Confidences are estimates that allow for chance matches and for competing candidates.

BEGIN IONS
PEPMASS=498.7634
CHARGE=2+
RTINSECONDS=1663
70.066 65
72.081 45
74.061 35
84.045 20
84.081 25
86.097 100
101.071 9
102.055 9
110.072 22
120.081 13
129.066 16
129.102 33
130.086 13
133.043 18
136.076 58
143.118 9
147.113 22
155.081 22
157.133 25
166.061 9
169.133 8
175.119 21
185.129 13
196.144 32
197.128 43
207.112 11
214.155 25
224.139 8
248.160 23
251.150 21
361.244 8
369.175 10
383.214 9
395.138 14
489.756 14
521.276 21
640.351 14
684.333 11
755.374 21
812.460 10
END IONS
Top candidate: QIAYC[+57.0215]ITK (0.99)
PTMs: carbamidomethylation on C5; Chemical formula: C44H73N11O13S; Theoretical neutral mass: 995.5110 Da; Explained intensity: 53%; Cleavages seen: 6 of 7; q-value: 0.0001; Protein match: Multifunctional fusion protein (rbcS, Q9TK51); Residues: 22-29
Fragment assignments:
74.061 imm. T
84.045 imm. Q-NH3
84.081 imm. K-NH3
86.097 imm. L/I
101.071 a1
129.102 y1-H2O
130.086 y1-NH3
133.043 imm. C(cam)
136.076 imm. Y
147.113 y1
214.155 a2
224.139 b2-H2O
248.160 y2
361.244 y3
395.138 internal AYC[+57.0215]
489.756 p-H2O++
521.276 y4
684.333 y5
755.374 y6

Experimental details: The sample derives from Phaeodactylum tricornutum. Conditions of this sample: material: cells. Proteins were proteolysed with trypsin. Which instrument? Q Exactive Plus.